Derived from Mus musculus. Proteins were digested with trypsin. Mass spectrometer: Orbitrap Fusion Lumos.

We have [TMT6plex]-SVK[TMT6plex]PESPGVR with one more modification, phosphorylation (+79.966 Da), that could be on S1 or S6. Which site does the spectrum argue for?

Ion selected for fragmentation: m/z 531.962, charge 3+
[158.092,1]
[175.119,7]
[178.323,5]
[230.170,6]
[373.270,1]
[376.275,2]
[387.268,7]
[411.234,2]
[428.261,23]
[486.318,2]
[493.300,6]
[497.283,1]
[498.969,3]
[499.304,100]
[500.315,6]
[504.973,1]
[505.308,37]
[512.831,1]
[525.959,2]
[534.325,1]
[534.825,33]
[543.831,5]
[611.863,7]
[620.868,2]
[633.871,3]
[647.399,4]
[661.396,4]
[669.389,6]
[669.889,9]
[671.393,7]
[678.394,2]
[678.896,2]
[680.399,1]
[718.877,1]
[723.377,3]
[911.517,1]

It is S6, and not S1, that fits b3++ at 387.268 and b5++ at 500.315. Modified at S6: [TMT6plex]-SVK[TMT6plex]PES[Phospho]PGVR.

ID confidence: secure, 99%
Explained peaks: y1-NH3 158.09; y1 175.12; tag ion 230.17; b3++ 387.27; y4-NH3 411.23; y4 428.26; y5-H3PO4 497.28; precursor-H3PO4+++ 499.30; b5++ 500.32; precursor-H2O+++ 525.96; b6-H3PO4++ 534.83; b8-H3PO4++ 611.86; b9-H3PO4++ 661.40; y7-H3PO4 723.38